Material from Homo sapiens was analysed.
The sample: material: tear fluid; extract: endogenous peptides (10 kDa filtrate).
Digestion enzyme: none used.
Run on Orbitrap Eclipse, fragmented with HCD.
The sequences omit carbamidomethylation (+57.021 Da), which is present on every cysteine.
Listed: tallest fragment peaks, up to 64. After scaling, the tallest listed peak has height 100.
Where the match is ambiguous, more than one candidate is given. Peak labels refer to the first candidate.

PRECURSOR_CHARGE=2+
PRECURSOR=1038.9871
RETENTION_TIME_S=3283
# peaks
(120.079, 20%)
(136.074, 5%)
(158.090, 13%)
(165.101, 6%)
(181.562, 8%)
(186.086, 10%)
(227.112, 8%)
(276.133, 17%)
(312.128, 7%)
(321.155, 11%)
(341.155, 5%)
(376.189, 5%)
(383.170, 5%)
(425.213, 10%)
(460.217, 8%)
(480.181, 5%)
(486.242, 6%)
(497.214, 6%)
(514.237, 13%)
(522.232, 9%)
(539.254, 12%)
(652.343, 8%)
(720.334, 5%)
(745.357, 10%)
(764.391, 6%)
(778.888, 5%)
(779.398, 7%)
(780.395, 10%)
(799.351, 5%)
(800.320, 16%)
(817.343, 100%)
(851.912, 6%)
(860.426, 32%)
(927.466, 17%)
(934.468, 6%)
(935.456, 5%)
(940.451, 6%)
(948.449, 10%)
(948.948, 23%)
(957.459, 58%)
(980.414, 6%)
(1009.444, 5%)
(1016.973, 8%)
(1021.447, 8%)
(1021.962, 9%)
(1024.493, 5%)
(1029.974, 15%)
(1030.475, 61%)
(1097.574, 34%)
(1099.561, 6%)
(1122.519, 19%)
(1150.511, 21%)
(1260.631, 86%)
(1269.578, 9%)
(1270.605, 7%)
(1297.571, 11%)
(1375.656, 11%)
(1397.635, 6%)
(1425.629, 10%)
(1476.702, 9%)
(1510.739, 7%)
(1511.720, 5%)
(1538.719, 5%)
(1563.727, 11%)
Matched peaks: 120.079 immonium F, 136.074 immonium Y, 158.090 a2, 186.086 b2, 276.133 int FQ, 321.155 y2-NH3, 425.213 y3, 486.242 a5, 497.214 b5-NH3, 514.237 b5, 522.232 y4-NH3, 539.254 y4, 652.343 y5, 780.395 y6, 800.320 b8-NH3, 817.343 b8, 851.912 y14-NH3 2+, 860.426 y14 2+, 927.466 y7, 948.449 b17 2+, 948.948 b17 2+ iso1, 980.414 b9, 1029.974 parent-H2O 2+, 1030.475 parent-NH3 2+, 1097.574 y9, 1122.519 a11, 1150.511 b11, 1260.631 y10, 1269.578 a12, 1297.571 b12, 1375.656 y11, 1397.635 a13, 1425.629 b13, 1476.702 y12, 1538.719 b14, 1563.727 y13
Best candidate: NAGDRSTDYGIFQINSRY (0.99)
Calculated monoisotopic mass: 2075.9661 Da | Matched intensity: 74% | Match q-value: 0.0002 | From protein: Lysozyme C (LYZ, P61626) | Location: 64-81 | Measured neutral mass: 2075.960 Da